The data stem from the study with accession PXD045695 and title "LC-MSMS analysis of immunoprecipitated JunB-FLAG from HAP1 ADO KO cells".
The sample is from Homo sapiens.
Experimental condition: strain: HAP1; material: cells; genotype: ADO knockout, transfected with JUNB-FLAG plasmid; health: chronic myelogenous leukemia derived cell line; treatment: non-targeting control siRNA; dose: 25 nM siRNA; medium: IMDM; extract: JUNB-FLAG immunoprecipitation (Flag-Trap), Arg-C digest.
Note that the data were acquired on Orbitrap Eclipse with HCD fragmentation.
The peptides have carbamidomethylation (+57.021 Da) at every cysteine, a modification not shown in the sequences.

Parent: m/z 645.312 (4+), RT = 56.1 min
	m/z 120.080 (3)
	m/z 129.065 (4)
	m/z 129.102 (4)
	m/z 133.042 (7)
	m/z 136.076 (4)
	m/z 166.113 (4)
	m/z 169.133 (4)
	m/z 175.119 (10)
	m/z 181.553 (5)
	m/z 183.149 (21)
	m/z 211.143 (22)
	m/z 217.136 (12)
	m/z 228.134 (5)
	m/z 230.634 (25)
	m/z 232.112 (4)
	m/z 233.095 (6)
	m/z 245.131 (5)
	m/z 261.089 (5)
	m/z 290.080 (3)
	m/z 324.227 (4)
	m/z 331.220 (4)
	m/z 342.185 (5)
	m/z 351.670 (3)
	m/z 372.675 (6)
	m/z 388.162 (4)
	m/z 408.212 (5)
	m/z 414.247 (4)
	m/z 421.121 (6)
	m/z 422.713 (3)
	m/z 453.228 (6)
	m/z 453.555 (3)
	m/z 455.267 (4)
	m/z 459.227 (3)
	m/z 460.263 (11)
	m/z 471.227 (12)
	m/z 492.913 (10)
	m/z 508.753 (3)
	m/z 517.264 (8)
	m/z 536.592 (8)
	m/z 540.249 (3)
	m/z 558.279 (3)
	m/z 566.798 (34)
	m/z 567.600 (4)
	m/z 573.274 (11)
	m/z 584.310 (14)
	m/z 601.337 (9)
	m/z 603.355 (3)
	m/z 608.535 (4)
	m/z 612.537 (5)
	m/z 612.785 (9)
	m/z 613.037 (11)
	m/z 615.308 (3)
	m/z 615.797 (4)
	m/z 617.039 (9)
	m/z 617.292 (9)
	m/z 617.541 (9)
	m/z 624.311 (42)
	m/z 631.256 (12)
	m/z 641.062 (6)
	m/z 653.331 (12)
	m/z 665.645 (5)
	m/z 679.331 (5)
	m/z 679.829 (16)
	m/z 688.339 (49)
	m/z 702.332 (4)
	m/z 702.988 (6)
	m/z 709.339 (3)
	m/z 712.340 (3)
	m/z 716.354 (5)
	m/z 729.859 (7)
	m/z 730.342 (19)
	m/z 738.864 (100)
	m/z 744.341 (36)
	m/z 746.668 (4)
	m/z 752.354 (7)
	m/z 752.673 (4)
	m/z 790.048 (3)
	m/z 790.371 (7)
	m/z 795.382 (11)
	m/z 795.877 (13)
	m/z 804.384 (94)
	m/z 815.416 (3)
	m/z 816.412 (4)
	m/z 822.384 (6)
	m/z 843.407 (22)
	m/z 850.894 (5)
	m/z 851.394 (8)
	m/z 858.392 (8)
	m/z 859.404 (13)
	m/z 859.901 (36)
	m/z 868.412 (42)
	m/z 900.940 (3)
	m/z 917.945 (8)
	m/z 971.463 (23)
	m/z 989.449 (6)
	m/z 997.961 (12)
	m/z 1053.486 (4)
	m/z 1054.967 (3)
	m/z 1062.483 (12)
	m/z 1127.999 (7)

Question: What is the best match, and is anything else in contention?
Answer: LPLMECVQMTQDVQKAMDERR
Certainty: high
Alternative assignments: none found

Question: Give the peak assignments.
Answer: 175.119 = y1, 331.220 = y2, 166.113 = y2++, 460.263 = y3, 230.634 = y3++, 517.264 = y8++, 566.798 = y9++, 624.311 = y10++, 688.339 = y11++, 459.227 = y11+++, 738.864 = y12++, 492.913 = y12+++, 804.384 = y13++, 536.592 = y13+++, 868.412 = y14++, 917.945 = y15++, 997.961 = y16++, 665.645 = y16+++, 1062.483 = y17++, 1127.999 = y18++, 822.384 = y20+++, 617.039 = y20++++, 211.143 = b2, 324.227 = b3, 455.267 = b4, 584.310 = b5, 744.341 = b6, 843.407 = b7, 971.463 = b8, 508.753 = y8-NH3++, 558.279 = y9-NH3++, 615.308 = y10-H2O++, 615.797 = y10-NH3++, 679.331 = y11-H2O++, 679.829 = y11-NH3++, 729.859 = y12-H2O++, 795.382 = y13-H2O++, 795.877 = y13-NH3++, 859.404 = y14-H2O++, 859.901 = y14-NH3++, 989.449 = y16-NH3++, 1053.486 = y17-H2O++, 183.149 = a2, 815.416 = a7, 217.136 = internal LM-CO, 228.134 = internal VQ, 233.095 = internal MT, 245.131 = internal LM, 261.089 = internal ME, 290.080 = internal EC, 342.185 = internal PLM, 388.162 = internal CVQ, 421.121 = internal MEC, 471.227 = internal PLME, 631.256 = internal PLMEC, 133.042 = imm(C(cam)), 617.292 = y20++++ isotope, 617.541 = y20++++ 2nd isotope